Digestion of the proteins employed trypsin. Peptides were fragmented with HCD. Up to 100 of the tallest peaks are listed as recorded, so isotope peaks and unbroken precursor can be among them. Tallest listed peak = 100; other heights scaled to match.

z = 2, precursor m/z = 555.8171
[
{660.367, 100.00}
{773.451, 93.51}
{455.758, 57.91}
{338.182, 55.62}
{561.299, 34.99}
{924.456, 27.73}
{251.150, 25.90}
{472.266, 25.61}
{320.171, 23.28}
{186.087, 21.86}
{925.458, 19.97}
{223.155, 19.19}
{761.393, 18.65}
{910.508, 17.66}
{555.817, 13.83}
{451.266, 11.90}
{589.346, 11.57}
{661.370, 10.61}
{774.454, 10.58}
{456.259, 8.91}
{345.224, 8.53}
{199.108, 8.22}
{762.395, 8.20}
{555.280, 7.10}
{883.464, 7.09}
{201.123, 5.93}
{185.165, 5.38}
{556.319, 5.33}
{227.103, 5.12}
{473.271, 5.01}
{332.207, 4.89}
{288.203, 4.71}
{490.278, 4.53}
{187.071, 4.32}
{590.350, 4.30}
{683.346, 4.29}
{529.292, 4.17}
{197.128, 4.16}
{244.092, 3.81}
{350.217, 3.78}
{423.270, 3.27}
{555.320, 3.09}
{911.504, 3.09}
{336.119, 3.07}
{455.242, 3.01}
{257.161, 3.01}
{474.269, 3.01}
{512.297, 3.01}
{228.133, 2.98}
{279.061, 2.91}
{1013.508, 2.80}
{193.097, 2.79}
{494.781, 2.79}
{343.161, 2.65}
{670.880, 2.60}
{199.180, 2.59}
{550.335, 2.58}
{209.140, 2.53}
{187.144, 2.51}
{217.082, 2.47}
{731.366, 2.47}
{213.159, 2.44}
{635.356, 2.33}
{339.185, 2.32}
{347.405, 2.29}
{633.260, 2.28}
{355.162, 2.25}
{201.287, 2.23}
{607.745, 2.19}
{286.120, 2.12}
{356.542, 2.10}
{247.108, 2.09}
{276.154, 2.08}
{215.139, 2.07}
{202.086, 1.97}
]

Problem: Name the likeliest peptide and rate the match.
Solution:
* SLHLVSEAVR (confidence 0.99)

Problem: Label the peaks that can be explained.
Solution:
185.165	LV-CO internal
201.123	b2
213.159	LV internal
217.082	SE internal
223.155	LH-CO internal
251.150	LH internal
257.161	y2-NH3
320.171	b3-H2O
338.182	b3
339.185	b3 13C
345.224	y3
350.217	HLV internal
423.270	a4
451.266	b4
455.758	y8++
456.259	y4-H2O
474.269	y4
512.297	y9++
550.335	b5
555.817	precursor++
556.319	precursor++ 13C
561.299	y5
660.367	y6
661.370	y6 13C
773.451	y7
774.454	y7 13C
910.508	y8
911.504	y8 13C

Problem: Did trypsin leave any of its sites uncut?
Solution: Missed sites: 0.

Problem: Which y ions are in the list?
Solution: y3, y4, y5, y6, y7, y8 and y9.